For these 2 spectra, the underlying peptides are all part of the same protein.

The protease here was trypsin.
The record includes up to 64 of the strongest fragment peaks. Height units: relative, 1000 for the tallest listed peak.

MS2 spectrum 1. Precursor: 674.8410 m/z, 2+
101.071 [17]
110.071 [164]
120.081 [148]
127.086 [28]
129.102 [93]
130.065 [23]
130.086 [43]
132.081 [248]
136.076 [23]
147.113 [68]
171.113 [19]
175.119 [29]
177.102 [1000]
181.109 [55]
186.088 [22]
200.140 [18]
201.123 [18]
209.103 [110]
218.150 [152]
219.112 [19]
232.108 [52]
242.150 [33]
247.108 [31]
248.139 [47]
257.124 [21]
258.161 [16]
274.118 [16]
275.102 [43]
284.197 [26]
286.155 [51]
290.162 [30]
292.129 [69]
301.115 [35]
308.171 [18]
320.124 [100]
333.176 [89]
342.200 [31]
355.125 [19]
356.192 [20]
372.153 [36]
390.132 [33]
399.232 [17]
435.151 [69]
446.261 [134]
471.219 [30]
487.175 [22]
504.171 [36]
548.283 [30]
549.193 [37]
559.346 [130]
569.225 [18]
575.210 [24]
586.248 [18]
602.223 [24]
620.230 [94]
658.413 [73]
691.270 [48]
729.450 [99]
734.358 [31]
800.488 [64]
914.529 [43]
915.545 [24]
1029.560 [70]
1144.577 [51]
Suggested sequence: [Carbamidomethyl]-FDDNAAVILDAK [fairly high, 85%]; none of these [very low, 15%]
Annotated peaks: {"120.081": "imm(F)", "129.102": "y1-H2O", "130.086": "y1-NH3", "147.113": "y1", "171.113": "internal-AV", "177.102": "a1", "186.088": "internal-NA", "200.140": "y2-H2O", "201.123": "y2-NH3", "218.150": "y2", "242.150": "internal-AAV", "257.124": "internal-NAA", "284.197": "internal-AVI", "292.129": "a2", "301.115": "internal-DNA", "320.124": "b2", "333.176": "y3", "342.200": "internal-ILD", "356.192": "internal-NAAV", "372.153": "internal-DNAA", "435.151": "b3", "446.261": "y4", "549.193": "b4", "559.346": "y5", "602.223": "b5-H2O", "620.230": "b5", "658.413": "y6", "691.270": "b6", "729.450": "y7", "800.488": "y8", "914.529": "y9", "1029.560": "y10", "1144.577": "y11"}

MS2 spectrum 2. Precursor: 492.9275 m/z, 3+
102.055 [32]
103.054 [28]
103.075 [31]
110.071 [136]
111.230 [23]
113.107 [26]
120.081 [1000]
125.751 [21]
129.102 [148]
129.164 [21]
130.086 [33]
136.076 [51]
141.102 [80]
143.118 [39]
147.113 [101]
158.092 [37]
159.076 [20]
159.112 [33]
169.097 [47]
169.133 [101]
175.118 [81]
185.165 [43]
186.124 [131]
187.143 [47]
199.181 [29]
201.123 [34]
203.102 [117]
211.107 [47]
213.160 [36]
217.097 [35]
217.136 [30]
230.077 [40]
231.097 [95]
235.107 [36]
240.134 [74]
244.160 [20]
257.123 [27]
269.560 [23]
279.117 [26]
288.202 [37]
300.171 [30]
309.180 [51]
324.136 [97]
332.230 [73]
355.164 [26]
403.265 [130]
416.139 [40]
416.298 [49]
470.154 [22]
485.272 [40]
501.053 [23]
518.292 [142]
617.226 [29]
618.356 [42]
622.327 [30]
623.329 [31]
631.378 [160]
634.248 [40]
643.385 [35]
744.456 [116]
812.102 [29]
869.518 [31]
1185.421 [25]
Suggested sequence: FDDNAAVILDAK[Carbamidomethyl]K [fairly high, 90%]
Annotated peaks: {"120.081": "imm(F)", "129.102": "y1-H2O", "130.086": "y1-NH3", "147.113": "y1", "185.165": "internal-VI-CO", "213.160": "internal-VI", "230.077": "internal-DN", "235.107": "a2", "257.123": "internal-NAA", "332.230": "y2", "403.265": "y3", "416.139": "internal-DDNA", "485.272": "internal-LDAK[Carbamidomethyl]", "518.292": "y4", "617.226": "b6-NH3", "631.378": "y5", "634.248": "b6", "744.456": "y6"}

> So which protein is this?
Large ribosomal subunit protein uL14 (rplN, P56039, Helicobacter pylori).

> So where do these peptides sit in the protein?
FDDNAAVILDAK (79-90), FDDNAAVILDAKK (79-91).

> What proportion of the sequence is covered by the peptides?
Out of 122 residues, 13; that is 11%.